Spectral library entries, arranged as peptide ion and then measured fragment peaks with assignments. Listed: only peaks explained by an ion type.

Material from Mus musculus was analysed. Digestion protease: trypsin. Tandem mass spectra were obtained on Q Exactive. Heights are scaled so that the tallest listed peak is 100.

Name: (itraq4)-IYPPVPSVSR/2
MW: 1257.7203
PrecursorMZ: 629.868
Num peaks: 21
136.076 8 immonium Y
145.108 62 intact tag
158.092 9 y1-NH3
169.134 6 int. PV-CO
175.119 42 y1
197.128 7 int. PV
230.198 20 a1
258.193 34 b1
294.181 10 int. PPV
371.217 35 y7^2
419.743 12 y8^2
421.256 7 b2
528.278 14 y5-NH3
545.304 25 y5
741.426 39 y7
820.469 7 y8-H2O
821.453 17 y8-NH3
838.478 100 y8
983.537 4 y9-H2O
984.513 4 y9-NH3
1001.539 47 y9
Match probability: 0.98

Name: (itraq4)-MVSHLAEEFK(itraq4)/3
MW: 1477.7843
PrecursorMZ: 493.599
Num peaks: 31
110.071 69 immonium H
120.081 33 immonium F
145.108 23 intact tag
157.134 8 int. LA-CO
185.128 6 int. LA
201.087 11 int. AE
248.155 7 a1
276.150 20 b1
291.153 14 b4-H2O^2
291.215 100 y1
300.158 87 b4^2
347.223 5 a2
356.700 23 b5^2
375.217 26 b2
392.218 14 b6^2
432.239 6 y6-NH3^2
434.255 6 a3
438.283 93 y2
444.240 62 b3-H2O
456.739 6 b7^2
462.250 69 b3
549.315 32 y3-H2O
567.326 33 y3
571.314 50 a4
581.299 43 b4-H2O
599.309 63 b4
678.359 22 y4-H2O
696.369 41 y4
749.395 6 y5-H2O
767.406 78 y5
880.491 10 y6
Match probability: 0.99